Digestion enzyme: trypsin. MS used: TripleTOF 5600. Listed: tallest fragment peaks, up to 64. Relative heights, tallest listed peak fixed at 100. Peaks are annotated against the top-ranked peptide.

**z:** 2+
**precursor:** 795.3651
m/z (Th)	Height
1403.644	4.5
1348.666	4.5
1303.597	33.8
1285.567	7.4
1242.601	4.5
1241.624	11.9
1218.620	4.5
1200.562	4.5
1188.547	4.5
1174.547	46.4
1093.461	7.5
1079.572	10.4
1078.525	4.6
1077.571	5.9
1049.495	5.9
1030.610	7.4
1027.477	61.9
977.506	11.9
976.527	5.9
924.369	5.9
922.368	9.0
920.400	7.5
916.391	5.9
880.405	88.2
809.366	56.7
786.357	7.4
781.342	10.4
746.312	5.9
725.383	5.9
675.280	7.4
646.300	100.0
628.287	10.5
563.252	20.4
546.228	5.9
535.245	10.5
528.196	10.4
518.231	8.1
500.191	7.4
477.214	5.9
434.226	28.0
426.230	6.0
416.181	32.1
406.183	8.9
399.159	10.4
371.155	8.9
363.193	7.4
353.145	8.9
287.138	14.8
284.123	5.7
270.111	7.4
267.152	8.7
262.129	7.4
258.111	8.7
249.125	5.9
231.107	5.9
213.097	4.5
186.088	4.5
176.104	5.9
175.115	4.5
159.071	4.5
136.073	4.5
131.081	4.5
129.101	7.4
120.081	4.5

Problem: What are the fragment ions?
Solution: y3 363.193 | y4 434.226 | y6 646.300 | y7 809.366 | y8 880.405 | y9 1027.477 | y10 1174.547 | y11 1303.597 | b3 287.138 | b4 416.181 | b5 563.252 | b7 781.342 | y6-H2O 628.287 | y11-H2O 1285.567 | b3-NH3 270.111 | b4-NH3 399.159 | b5-NH3 546.228 | a2 131.081 | precursor-H2O²⁺ 786.357 | internal GQ 186.088 | internal QE 258.111 | internal PDA 284.123 | internal PDAS 371.155 | imm. F 120.081

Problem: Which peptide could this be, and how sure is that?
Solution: TGQEFFAYPDASEK
Match confidence: 90%